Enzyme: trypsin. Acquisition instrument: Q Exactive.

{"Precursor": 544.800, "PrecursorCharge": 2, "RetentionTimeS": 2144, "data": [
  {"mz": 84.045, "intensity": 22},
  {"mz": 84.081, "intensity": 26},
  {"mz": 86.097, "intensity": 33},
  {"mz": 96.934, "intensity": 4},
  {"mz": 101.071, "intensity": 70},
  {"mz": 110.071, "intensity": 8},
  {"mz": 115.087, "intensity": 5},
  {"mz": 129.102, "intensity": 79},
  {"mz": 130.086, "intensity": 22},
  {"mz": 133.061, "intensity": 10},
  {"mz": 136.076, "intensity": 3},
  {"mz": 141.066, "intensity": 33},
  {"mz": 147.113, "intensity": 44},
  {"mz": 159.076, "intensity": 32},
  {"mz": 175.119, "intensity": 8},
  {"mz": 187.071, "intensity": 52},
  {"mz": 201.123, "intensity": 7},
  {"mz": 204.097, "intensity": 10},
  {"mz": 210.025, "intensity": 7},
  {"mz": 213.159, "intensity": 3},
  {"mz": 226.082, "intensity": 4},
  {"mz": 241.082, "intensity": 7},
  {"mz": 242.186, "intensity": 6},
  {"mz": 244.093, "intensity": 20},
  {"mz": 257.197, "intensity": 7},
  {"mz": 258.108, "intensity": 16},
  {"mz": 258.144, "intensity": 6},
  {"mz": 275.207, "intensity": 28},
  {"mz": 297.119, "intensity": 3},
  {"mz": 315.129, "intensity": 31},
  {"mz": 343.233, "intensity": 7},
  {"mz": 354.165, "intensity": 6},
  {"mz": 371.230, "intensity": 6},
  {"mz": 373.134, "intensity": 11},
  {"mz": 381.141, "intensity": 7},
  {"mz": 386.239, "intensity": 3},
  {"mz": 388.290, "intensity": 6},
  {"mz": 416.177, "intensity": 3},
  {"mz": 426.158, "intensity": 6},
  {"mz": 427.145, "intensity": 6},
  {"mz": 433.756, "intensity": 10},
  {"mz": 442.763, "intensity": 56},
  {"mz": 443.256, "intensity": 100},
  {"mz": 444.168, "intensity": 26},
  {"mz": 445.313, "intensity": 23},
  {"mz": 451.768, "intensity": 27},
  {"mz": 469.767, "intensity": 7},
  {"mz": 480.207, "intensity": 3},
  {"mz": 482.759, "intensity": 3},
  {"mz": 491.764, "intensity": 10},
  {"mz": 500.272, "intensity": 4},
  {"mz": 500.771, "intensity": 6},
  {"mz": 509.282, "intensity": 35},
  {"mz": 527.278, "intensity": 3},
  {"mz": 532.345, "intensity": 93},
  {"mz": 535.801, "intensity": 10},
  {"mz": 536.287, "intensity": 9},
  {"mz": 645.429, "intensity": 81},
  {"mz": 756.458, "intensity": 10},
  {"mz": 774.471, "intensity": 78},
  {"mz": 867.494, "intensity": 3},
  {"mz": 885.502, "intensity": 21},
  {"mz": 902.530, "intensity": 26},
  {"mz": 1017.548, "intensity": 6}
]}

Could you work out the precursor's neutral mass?
Applying (m/z − 1.00728) × 2 yields 1087.585 Da.

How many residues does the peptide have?
The peptide has 10 residues.

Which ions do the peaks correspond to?
y1 +K at 147.11 | y2 +K at 275.21 | y3 +L at 388.29 | y4 +G at 445.31 | y5 +S at 532.35 | y6 +I at 645.43 | y7 +E at 774.47 | y8 +Q at 902.53 | y8^2 at 451.77 | y9 +D at 1017.55 | y9^2 at 509.28 | b2 +AD at 187.07 | b3 +Q at 315.13 | b4 +E at 444.17 | y1-H2O at 129.10 | y1-NH3 at 130.09 | y2-H2O at 257.20 | y7-H2O at 756.46 | y8-NH3 at 885.50 | y8-H2O^2 at 442.76 | y8-NH3^2 at 443.26 | y9-H2O^2 at 500.27 | y9-NH3^2 at 500.77 | b3-H2O at 297.12 | b4-H2O at 426.16 | b4-NH3 at 427.15 | a2 at 159.08 | a4 at 416.18 | parent-NH3^2 at 536.29 | int. IS at 201.12 | int. LK at 242.19 | int. DQ at 244.09 | int. QE at 258.11 | int. ISG at 258.14 | int. ISGL at 371.23 | int. DQE at 373.13 | int. SGLK at 386.24 | E-H2O immonium at 84.05 | K-NH3 immonium at 84.08 | L/I immonium at 86.10 | Q immonium at 101.07

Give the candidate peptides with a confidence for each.
ADQEISGLKK
Probability correct: 0.99
Not ruled out: none

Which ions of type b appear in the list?
b2, b3 and b4.